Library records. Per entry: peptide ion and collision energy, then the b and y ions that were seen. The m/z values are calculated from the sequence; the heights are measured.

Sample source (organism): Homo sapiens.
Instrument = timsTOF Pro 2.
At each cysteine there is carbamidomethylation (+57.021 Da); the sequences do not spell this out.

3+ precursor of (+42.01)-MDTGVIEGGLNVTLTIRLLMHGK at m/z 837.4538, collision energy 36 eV
#1 289.085:330 <b2>
#2 390.133:545 <b3>
#3 447.154:824 <b4>
#4 546.223:812 <b5>
#5 585.318:207 <y5>
#6 641.887:673 <y11²⁺>
#7 659.307:609 <b6>
#8 788.349:478 <b7>
#9 804.985:394 <y14²⁺>
#10 833.495:370 <y15²⁺>
#11 845.371:370 <b8>
#12 862.006:736 <y16²⁺>
#13 926.527:999 <y17²⁺>
#14 983.069:633 <y18²⁺>
#15 1032.604:482 <y19²⁺>
#16 1061.114:378 <y20²⁺>
#17 1068.635:302 <y9>
#18 1111.638:410 <y21²⁺>
#19 1169.152:243 <y22²⁺>
#20 1182.624:283 <b22²⁺>

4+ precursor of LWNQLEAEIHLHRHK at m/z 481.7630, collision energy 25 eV
#1 300.171:423 <b2>
#2 414.214:548 <b3>
#3 414.241:403 <y6²⁺>
#4 440.273:568 <y3>
#5 470.783:560 <y7²⁺>
#6 535.304:423 <y8²⁺>
#7 542.272:411 <b4>
#8 570.823:388 <y9²⁺>
#9 577.332:223 <y4>
#10 635.344:999 <y10²⁺>
#11 655.356:313 <b5>
#12 690.416:133 <y5>
#13 691.886:599 <y11²⁺>
#14 755.916:329 <y12²⁺>
#15 827.475:411 <y6>
#16 1140.638:259 <y9>

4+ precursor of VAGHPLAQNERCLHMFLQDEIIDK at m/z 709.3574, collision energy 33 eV
#1 262.140:549 <y2>
#2 365.193:930 <b4>
#3 462.246:296 <b5>
#4 488.308:999 <y4>
#5 560.798:313 <y9²⁺>
#6 575.330:583 <b6>
#7 587.310:463 <b11²⁺>
#8 617.350:463 <y5>
#9 626.318:201 <y10²⁺>
#10 667.325:167 <b12²⁺>
#11 694.848:506 <y11²⁺>
#12 723.867:416 <b13²⁺>
#13 732.377:785 <y6>
#14 792.397:480 <b14²⁺>
#15 857.917:604 <b15²⁺>
#16 860.436:244 <y7>
#17 931.451:386 <b16²⁺>
#18 973.520:240 <y8>
#19 1095.028:244 <y17²⁺>
#20 1109.536:394 <b19²⁺>
#21 1120.589:309 <y9>
#22 1173.612:133 <b11>
#23 1174.057:90 <b20²⁺>
#24 1230.599:382 <b21²⁺>
#25 1235.615:613 <y20²⁺>
#26 1251.629:300 <y10>

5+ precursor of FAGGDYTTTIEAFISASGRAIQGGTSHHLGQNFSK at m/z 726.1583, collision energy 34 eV
#1 219.113:902 <b2>
#2 276.134:950 <b3>
#3 397.214:406 <y7²⁺>
#4 448.183:441 <b5>
#5 465.743:923 <y8²⁺>
#6 495.256:992 <y4>
#7 534.273:799 <y9²⁺>
#8 611.246:937 <b6>
#9 623.315:778 <y5>
#10 680.336:689 <y6>
#11 685.334:806 <y13²⁺>
#12 712.294:950 <b7>
#13 749.363:978 <y14²⁺>
#14 793.420:420 <y7>
#15 805.905:475 <y15²⁺>
#16 813.341:282 <b8>
#17 841.424:943 <y16²⁺>
#18 914.389:647 <b9>
#19 919.474:441 <y17²⁺>
#20 930.479:875 <y8>
#21 991.501:999 <y19²⁺>
#22 1027.020:689 <y20²⁺>
#23 1027.473:324 <b10>
#24 1067.538:427 <y9>
#25 1070.536:517 <y21²⁺>
#26 1127.078:620 <y22²⁺>
#27 1129.558:455 <b22²⁺>
#28 1154.570:165 <y10>
#29 1156.516:489 <b11>
#30 1227.553:455 <b12>
#31 1236.130:530 <y24²⁺>
#32 1300.652:606 <y25²⁺>
#33 1312.639:399 <y12>
#34 1369.661:103 <y13>
#35 1374.621:902 <b13>
#36 1610.803:427 <y15>

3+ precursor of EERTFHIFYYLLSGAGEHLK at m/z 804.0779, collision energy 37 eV
#1 260.197:308 <y2>
#2 397.256:301 <y3>
#3 400.688:449 <b6²⁺>
#4 457.230:368 <b7²⁺>
#5 512.793:344 <y10²⁺>
#6 526.298:127 <y4>
#7 530.764:566 <b8²⁺>
#8 583.320:256 <y5>
#9 594.325:220 <y11²⁺>
#10 612.296:561 <b9²⁺>
#11 654.357:244 <y6>
#12 663.310:115 <b5>
#13 693.828:719 <b10²⁺>
#14 711.378:999 <y7>
#15 749.390:24 <y13²⁺>
#16 750.370:595 <b11²⁺>
#17 798.410:547 <y8>
#18 800.369:165 <b6>
#19 806.912:327 <b12²⁺>
#20 850.428:344 <b13²⁺>
#21 874.462:315 <y15²⁺>
#22 878.938:249 <b14²⁺>
#23 911.495:275 <y9>
#24 913.453:301 <b7>
#25 914.457:249 <b15²⁺>
#26 998.520:189 <y17²⁺>
#27 1007.489:272 <b17²⁺>
#28 1024.579:332 <y10>
#29 1060.521:191 <b8>
#30 1132.560:198 <b19²⁺>
#31 1141.092:196 <y19²⁺>
#32 1187.642:108 <y11>
#33 1223.584:191 <b9>
#34 1350.705:93 <y12>
#35 1386.648:127 <b10>
#36 1497.774:69 <y13>

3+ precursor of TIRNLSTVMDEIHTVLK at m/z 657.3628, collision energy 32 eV
#1 260.197:240 <y2>
#2 299.190:284 <y5²⁺>
#3 420.253:519 <y7²⁺>
#4 443.261:506 <b8²⁺>
#5 460.313:497 <y4>
#6 477.766:666 <y8²⁺>
#7 485.283:200 <b4>
#8 508.781:502 <b9²⁺>
#9 543.287:830 <y9²⁺>
#10 566.295:826 <b10²⁺>
#11 592.821:484 <y10²⁺>
#12 597.372:670 <y5>
#13 598.367:422 <b5>
#14 685.399:355 <b6>
#15 710.456:49 <y6>
#16 755.888:289 <b13²⁺>
#17 786.447:777 <b7>
#18 806.412:431 <b14²⁺>
#19 839.499:284 <y7>
#20 855.946:808 <b15²⁺>
#21 885.515:568 <b8>
#22 912.488:564 <b16²⁺>
#23 954.525:999 <y8>
#24 1016.556:346 <b9>
#25 1085.566:400 <y9>
#26 1131.583:235 <b10>
#27 1184.634:200 <y10>
#28 1260.625:457 <b11>
#29 1285.682:266 <y11>
#30 1373.709:222 <b12>

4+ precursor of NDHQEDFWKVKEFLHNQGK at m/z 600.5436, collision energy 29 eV
#1 292.151:923 <y5²⁺>
#2 367.136:740 <b3>
#3 446.236:664 <y4>
#4 486.749:57 <y8²⁺>
#5 550.796:639 <y9²⁺>
#6 583.295:613 <y5>
#7 600.330:828 <y10²⁺>
#8 624.237:455 <b5>
#9 664.378:999 <y11²⁺>
#10 696.379:866 <y6>
#11 739.264:474 <b6>
#12 778.860:588 <b12²⁺>
#13 843.447:670 <y7>
#14 886.333:303 <b7>
#15 1072.412:500 <b8>
#16 1199.653:164 <y10>
#17 1200.507:639 <b9>

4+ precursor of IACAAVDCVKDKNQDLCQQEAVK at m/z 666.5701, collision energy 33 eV
#1 345.159:681 <b3>
#2 431.708:576 <y7²⁺>
#3 574.320:483 <y5>
#4 666.326:999 <b12²⁺>
#5 702.378:258 <y6>
#6 723.347:525 <b13²⁺>
#7 788.375:414 <y13²⁺>
#8 862.409:576 <y7>
#9 975.493:235 <y8>
#10 981.972:350 <y16²⁺>
#11 1039.486:677 <y17²⁺>
#12 1089.020:493 <y18²⁺>
#13 1090.520:414 <y9>
#14 1124.538:327 <y19²⁺>
#15 1160.057:483 <y20²⁺>
#16 1218.578:253 <y10>
#17 1240.072:465 <y21²⁺>
#18 1331.645:262 <b12>

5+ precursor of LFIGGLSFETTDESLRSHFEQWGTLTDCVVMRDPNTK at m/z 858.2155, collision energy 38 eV
#1 261.160:530 <b2>
#2 374.244:137 <b3>
#3 431.265:286 <b4>
#4 459.256:999 <y4>
#5 480.750:166 <y8²⁺>
#6 488.287:185 <b5>
#7 574.283:76 <y5>
#8 601.371:202 <b6>
#9 610.300:271 <y10²⁺>
#10 688.403:189 <b7>
#11 718.337:271 <y12²⁺>
#12 730.384:53 <y6>
#13 774.879:225 <y13²⁺>
#14 825.403:166 <y14²⁺>
#15 853.914:185 <y15²⁺>
#16 861.425:179 <y7>
#17 883.952:164 <b16²⁺>
#18 946.953:345 <y16²⁺>
#19 960.493:206 <y8>
#20 964.514:179 <b9>
#21 1010.983:330 <y17²⁺>
#22 1059.562:114 <y9>
#23 1069.531:21 <b19²⁺>
#24 1075.504:286 <y18²⁺>
#25 1134.053:183 <b20²⁺>
#26 1149.038:225 <y19²⁺>
#27 1198.082:215 <b21²⁺>
#28 1217.568:170 <y20²⁺>
#29 1334.619:74 <y11>